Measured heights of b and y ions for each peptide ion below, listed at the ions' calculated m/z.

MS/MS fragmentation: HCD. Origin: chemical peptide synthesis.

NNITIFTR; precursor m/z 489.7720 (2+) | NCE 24
(175.119, 2) "y(1)"
(229.093, 53) "b(2)"
(276.167, 4) "y(2)"
(342.177, 22) "b(3)"
(375.729, 1) "y(6)^2+"
(423.235, 25) "y(3)"
(443.225, 4) "b(4)"
(536.319, 30) "y(4)"
(637.367, 100) "y(5)"
(750.451, 38) "y(6)"
(864.494, 2) "y(7)"

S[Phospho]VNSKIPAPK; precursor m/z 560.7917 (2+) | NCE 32
(147.113, 21) "y(1)"
(244.166, 100) "y(2)"
(267.074, 2) "b(2)"
(315.203, 8) "y(3)"
(370.737, 16) "y(7)^2+"
(412.255, 79) "y(4)"
(427.758, 39) "y(8)^2+"
(477.293, 10) "y(9)^2+"
(525.340, 25) "y(5)"
(596.244, 2) "b(5)"
(653.434, 18) "y(6)"
(709.328, 5) "b(6)"
(740.466, 53) "y(7)"
(854.509, 25) "y(8)"
(877.418, 9) "b(8)"
(974.471, 3) "b(9)"

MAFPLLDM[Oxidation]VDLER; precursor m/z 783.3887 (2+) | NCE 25
(175.119, 2) "y(1)"
(203.085, 12) "b(2)"
(350.153, 10) "b(3)"
(417.246, 2) "y(3)"
(447.206, 2) "b(4)"
(532.273, 3) "y(4)"
(560.290, 3) "b(5)"
(608.816, 100) "y(10)^2+"
(631.341, 2) "y(5)"
(673.374, 4) "b(6)"
(682.350, 46) "y(11)^2+"
(717.869, 1) "y(12)^2+"
(778.376, 4) "y(6)"
(893.403, 11) "y(7)"
(1006.487, 9) "y(8)"
(1119.571, 4) "y(9)"
(1216.624, 31) "y(10)"
(1363.693, 2) "y(11)"

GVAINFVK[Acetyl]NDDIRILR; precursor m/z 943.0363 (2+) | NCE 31
(157.097, 18) "b(2)"
(175.119, 57) "y(1)"
(228.134, 63) "b(3)"
(288.203, 6) "y(2)"
(341.218, 5) "b(4)"
(401.287, 7) "y(3)"
(592.841, 6) "y(9)^2+"
(602.330, 18) "b(6)"
(670.472, 100) "y(5)"
(701.398, 6) "b(7)"
(715.909, 16) "y(11)^2+"
(772.931, 28) "y(12)^2+"
(785.499, 46) "y(6)"
(829.473, 19) "y(13)^2+"
(864.991, 26) "y(14)^2+"
(1014.569, 10) "y(8)"
(1100.573, 7) "b(10)"
(1184.675, 16) "y(9)"
(1215.600, 13) "b(11)"
(1484.786, 6) "b(13)"
(1710.954, 22) "b(15)"

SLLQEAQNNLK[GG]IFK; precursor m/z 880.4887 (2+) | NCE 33
(147.113, 27) "y(1)"
(201.123, 100) "b(2)"
(294.181, 67) "y(2)"
(314.207, 38) "b(3)"
(407.265, 39) "y(3)"
(571.309, 17) "b(5)"
(595.338, 4) "y(9)^2+"
(642.346, 10) "b(6)"
(649.403, 53) "y(4)"
(677.360, 2) "b(11)^2+"
(723.889, 6) "y(11)^2+"
(762.487, 20) "y(5)"
(770.404, 5) "b(7)"
(780.431, 11) "y(12)^2+"
(876.530, 29) "y(6)"
(884.447, 3) "b(8)"
(990.573, 62) "y(7)"
(998.490, 4) "b(9)"
(1111.574, 7) "b(10)"
(1118.632, 48) "y(8)"
(1189.669, 99) "y(9)"
(1318.711, 81) "y(10)"
(1353.712, 3) "b(11)"
(1446.770, 23) "y(11)"
(1559.854, 7) "y(12)"

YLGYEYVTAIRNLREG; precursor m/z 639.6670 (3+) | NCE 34
(277.155, 6) "b(2)"
(334.176, 3) "b(3)"
(515.294, 3) "y(9)^2+"
(564.828, 3) "y(10)^2+"
(588.310, 2) "y(5)"
(646.359, 12) "y(11)^2+"
(710.881, 15) "y(12)^2+"
(792.412, 10) "y(13)^2+"
(820.923, 100) "y(14)^2+"
(877.465, 16) "y(15)^2+"